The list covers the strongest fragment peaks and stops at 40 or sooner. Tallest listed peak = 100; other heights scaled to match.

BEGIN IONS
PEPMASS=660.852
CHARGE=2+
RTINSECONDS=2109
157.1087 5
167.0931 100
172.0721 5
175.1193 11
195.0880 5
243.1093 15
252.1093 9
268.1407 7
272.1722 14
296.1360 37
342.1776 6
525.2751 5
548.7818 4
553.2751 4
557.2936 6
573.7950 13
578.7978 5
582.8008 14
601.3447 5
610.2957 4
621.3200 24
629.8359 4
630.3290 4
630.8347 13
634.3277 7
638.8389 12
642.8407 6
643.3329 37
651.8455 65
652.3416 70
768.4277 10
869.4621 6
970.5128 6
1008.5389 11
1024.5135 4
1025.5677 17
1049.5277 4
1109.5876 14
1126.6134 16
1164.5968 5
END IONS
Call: H[Carbamidomethyl]TGSIGPWRPR
How sure: 85%
Could also be: n/a
Formula: C58H89N21O15
Calculated mass: 1319.6847 Da
Matched intensity: 67%
Backbone bonds with an ion: 6 of 10
Protein match: Large ribosomal subunit protein uL3 (rpl3, Q6LX10)
Species: Methanococcus maripaludis
Observed mass: 1319.689 Da
Order not shown by the fragments: G3-I5, P7-R9
Assigned peaks: a1 (167.0931), parent-NH3(2+) (652.3416), parent-H2O(2+) (651.8455), b2 (296.1360), y9 (1025.5677), y10 (1126.6134), y2 (272.1722), y10-NH3 (1109.5876), b10(2+) (573.7950), y1 (175.1193), y9-NH3 (1008.5389), y6 (768.4277), a2 (268.1407), y1-H2O (157.1087), a5 (525.2751), b5 (553.2751), b9 (1049.5277), b6 (610.2957)

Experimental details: Taxonomy: Methanococcus maripaludis. Recorded for this sample: strain: JJ (DSM 2067); genome: CP026606; material: cells; medium: McSe medium. Cleavage enzyme: trypsin. Setup: Q Exactive, HCD.